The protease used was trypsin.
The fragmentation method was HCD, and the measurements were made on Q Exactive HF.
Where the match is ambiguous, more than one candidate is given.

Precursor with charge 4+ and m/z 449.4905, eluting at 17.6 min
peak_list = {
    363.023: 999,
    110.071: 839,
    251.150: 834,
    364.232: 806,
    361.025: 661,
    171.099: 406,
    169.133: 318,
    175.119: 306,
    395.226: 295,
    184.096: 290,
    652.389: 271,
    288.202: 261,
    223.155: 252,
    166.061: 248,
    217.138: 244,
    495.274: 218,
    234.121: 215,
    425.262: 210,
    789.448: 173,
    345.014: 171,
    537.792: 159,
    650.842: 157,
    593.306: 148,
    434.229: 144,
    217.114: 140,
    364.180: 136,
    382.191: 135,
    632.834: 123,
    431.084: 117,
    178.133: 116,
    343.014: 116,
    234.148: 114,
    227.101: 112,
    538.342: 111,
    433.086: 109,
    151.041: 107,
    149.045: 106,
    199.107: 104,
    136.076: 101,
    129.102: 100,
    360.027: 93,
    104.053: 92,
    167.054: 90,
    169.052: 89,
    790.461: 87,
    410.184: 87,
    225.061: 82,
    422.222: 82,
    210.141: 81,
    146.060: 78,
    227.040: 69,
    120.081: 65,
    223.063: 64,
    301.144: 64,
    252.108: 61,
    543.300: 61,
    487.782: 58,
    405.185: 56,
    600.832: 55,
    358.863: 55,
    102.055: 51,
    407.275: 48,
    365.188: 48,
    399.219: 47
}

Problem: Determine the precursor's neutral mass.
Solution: Multiplying (m/z − 1.00728) by 4 gives a neutral mass of 1793.933 Da.

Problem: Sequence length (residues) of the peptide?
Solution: Residue count: 14.

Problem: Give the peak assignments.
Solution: imm E at 102.06, imm M at 104.05, imm H at 110.07, y1 at 175.12, int(PE-CO) at 199.11, a2 at 223.16, int(PE) at 227.10, b2 at 251.15, int(HN) at 252.11, y2 at 288.20, y8+++ at 358.86, b3 at 364.23, int(HLM) at 382.19, y6++ at 395.23, y3 at 425.26, y10+++ at 434.23, b4 at 495.27, y8++ at 537.79, y4 at 538.34, y9-H2O++ at 593.31, y10++ at 650.84, y5 at 652.39, y6 at 789.45

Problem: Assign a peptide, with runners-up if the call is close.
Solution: {"LHLMPEGK[Succinyl]HNLHLR": "99%"}